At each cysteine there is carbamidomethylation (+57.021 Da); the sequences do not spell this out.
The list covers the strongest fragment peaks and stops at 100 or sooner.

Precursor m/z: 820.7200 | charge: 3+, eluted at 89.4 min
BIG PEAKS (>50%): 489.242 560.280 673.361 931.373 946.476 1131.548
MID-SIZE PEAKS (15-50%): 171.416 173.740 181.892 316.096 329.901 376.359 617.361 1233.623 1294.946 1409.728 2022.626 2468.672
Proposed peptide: EGM[Oxidation]EPEELVEAVGQCLLAAENR (confidence 0.90)
Mods: oxidation on M3; Precursor mass error: +3.0 ppm; Explained intensity: 57%; Protein's organism: Entamoeba histolytica; Neutral mass: 2459.138 Da
Peak annotations: 489.24 y4 | 560.28 y5 | 673.36 y6 | 946.48 y8 | 1131.55 y10 | 931.37 b8 | 316.10 b3-H2O

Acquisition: The sample analysed here came from Entamoeba histolytica HM-1:IMSS. Sample conditions: strain: HM-1:IMSS; material: trophozoites; genotype: HA-EhRacM overexpression; treatment: DSP crosslinking; medium: BIS medium; extract: anti-HA co-immunoprecipitation eluate. Proteolysis was carried out with trypsin. Data were collected on Orbitrap Fusion Lumos.